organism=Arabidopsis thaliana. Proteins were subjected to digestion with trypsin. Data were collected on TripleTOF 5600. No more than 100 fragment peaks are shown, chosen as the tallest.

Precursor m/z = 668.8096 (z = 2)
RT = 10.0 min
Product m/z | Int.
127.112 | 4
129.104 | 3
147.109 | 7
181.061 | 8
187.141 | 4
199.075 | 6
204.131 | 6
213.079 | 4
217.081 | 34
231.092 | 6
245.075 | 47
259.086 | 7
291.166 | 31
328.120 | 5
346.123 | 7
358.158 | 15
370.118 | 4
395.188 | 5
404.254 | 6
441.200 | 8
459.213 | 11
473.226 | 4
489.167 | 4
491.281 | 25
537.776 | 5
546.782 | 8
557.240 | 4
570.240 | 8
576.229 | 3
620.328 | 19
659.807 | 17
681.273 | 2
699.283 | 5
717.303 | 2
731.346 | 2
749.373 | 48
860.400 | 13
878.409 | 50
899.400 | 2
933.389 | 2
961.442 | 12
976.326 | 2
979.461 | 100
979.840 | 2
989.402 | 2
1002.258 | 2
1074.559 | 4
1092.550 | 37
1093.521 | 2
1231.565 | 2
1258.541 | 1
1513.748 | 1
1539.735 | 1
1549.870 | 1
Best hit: DELTEEESLSGK (very high, 99%)
Modifications: none
Chemical formula: C54H89N13O26
Calculated monoisotopic mass: 1335.6042 Da
Matched intensity: 84%
Backbone bonds with an ion: 9 of 11
Residues whose order the peaks leave open: D1-E2, G11-K12
Fragment matches: 204.131 = y2, 291.166 = y3, 404.254 = y4, 491.281 = y5, 620.328 = y6, 749.373 = y7, 878.409 = y8, 979.461 = y9, 1092.550 = y10, 546.782 = y10(2+), 245.075 = b2, 358.158 = b3, 459.213 = b4, 717.303 = b6, 129.104 = y1-H2O, 731.346 = y7-H2O, 860.400 = y8-H2O, 961.442 = y9-H2O, 537.776 = y10-H2O(2+), 441.200 = b4-H2O, 570.240 = b5-H2O, 699.283 = b6-H2O, 217.081 = a2, 659.807 = precursor-H2O(2+), 346.123 = internal-EES, 473.226 = internal-ELTE